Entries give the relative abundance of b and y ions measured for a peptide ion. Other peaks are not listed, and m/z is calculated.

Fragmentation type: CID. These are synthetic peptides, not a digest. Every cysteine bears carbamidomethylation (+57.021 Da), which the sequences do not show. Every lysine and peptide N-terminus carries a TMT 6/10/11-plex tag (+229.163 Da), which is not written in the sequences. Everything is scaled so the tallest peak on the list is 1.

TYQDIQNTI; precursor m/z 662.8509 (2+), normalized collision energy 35
233.1496  0.10 y2
347.1925  0.20 y3
475.2511  0.60 y4
494.2812  0.10 b2
588.3351  0.60 y5
622.3398  0.10 b3
850.4508  1.00 b5
978.5094  0.80 b6
1092.5522  0.40 b7

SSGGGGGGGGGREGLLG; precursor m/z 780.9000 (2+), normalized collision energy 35
317.2022  0.12 b1
359.2289  0.03 y4
404.2343  0.09 b2
461.2557  0.06 b3
493.7543  0.02 y12(2+)
518.2772  0.14 b4
537.2679  0.32 b12(2+)
575.2986  0.11 b5
579.2865  0.02 y15(2+)
601.7892  0.33 b13(2+)
622.8026  0.09 y16(2+)
630.2999  0.24 b14(2+)
632.3201  0.18 b6
644.3726  0.08 y6
686.8420  0.79 b15(2+)
689.3416  0.14 b7
701.3940  0.05 y7
743.3840  1.00 b16(2+)
746.3630  0.14 b8
758.4155  0.11 y8
803.3845  0.15 b9
815.4370  0.05 y9
860.4059  0.16 b10
872.4584  0.05 y10
917.4274  0.11 b11
929.4799  0.14 y11
986.5014  0.12 y12
1043.5228  0.10 y13
1073.5286  0.04 b12
1100.5443  0.11 y14
1157.5658  0.22 y15
1244.5978  0.29 y16

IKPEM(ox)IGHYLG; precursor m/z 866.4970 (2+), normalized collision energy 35
343.2543  0.03 b1
489.2456  0.02 y4
537.3251  0.03 b5(2+)
546.2671  0.04 y5
593.8671  0.04 b6(2+)
622.3779  0.05 b7(2+)
659.3511  0.49 y6
690.9073  0.86 b8(2+)
695.3735  0.02 y10(2+)
700.5121  0.24 b2
772.4390  0.94 b9(2+)
797.5649  0.54 b3
806.3865  0.07 y7
828.9810  1.00 b10(2+)
926.6075  0.08 b4
1032.4819  0.11 y9
1073.6429  0.06 b5
1186.7269  0.07 b6
1243.7484  0.09 b7
1389.7397  0.03 y10

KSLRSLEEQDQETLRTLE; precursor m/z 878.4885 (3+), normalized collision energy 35
472.3263  0.03 b4(2+)
515.8423  0.01 b5(2+)
518.2933  0.01 y4
572.3843  0.03 b6(2+)
587.4281  0.05 b1
631.3774  0.02 y5
636.9056  0.16 b7(2+)
674.4601  0.06 b2
701.4269  0.14 b8(2+)
732.4250  0.11 y6
745.8521  0.02 y12(2+)
765.4562  0.06 b9(2+)
787.5442  0.06 b3
802.3941  0.03 y13(2+)
822.9697  1.00 b10(2+)
845.9102  0.03 y14(2+)
861.4677  0.05 y7
886.9990  0.02 b11(2+)
943.6453  0.02 b4
951.5203  0.15 b12(2+)
980.5027  0.03 y16(2+)
989.5262  0.26 y8
1002.0441  0.05 b13(2+)
1024.0188  0.01 y17(2+)
1058.5862  0.05 b14(2+)
1104.5531  0.02 y9
1232.6117  0.05 y10
1243.7025  0.01 b17(2+)
1361.6543  0.04 y11
1490.6969  0.02 y12
1603.7810  0.01 y13
1690.8130  0.01 y14

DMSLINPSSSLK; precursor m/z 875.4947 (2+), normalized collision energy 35
345.1971  0.14 b1
376.2757  0.15 y1
476.2376  0.10 b2
481.2794  0.01 y7(2+)
489.3598  0.08 y2
563.2697  0.30 b3
576.3918  0.10 y3
663.4238  0.11 y4
676.3537  0.50 b4
750.4559  0.08 y5
789.4378  0.70 b5
847.5087  1.00 y6
903.4807  0.73 b6
961.5516  0.73 y7
1000.5335  0.04 b7
1074.6356  0.29 y8
1087.5656  0.02 b8
1174.5975  0.03 b9
1187.7197  0.12 y9
1261.6295  0.05 b10
1274.7517  0.11 y10
1374.7136  0.06 b11
1405.7922  0.09 y11

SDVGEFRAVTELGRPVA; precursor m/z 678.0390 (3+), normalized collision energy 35
286.1761  0.04 y3
317.2022  0.03 b1
432.2292  0.41 b2
442.2773  0.01 y4
499.2987  0.06 y5
510.7692  0.15 b7(2+)
531.2976  0.07 b3
546.2878  0.03 b8(2+)
584.8435  0.02 y11(2+)
588.3190  0.11 b4
595.8220  0.06 b9(2+)
612.3828  0.20 y6
646.3458  0.02 b10(2+)
658.3777  0.64 y12(2+)
710.8671  0.23 b11(2+)
717.3616  0.70 b5
741.4254  0.05 y7
751.4097  0.02 y14(2+)
767.4092  0.06 b12(2+)
795.9199  0.10 b13(2+)
800.9439  1.00 y15(2+)
842.4730  0.16 y8
858.4574  0.06 y16(2+)
864.4301  0.06 b6
873.9705  0.03 b14(2+)
941.5414  0.09 y9
1012.5786  0.14 y10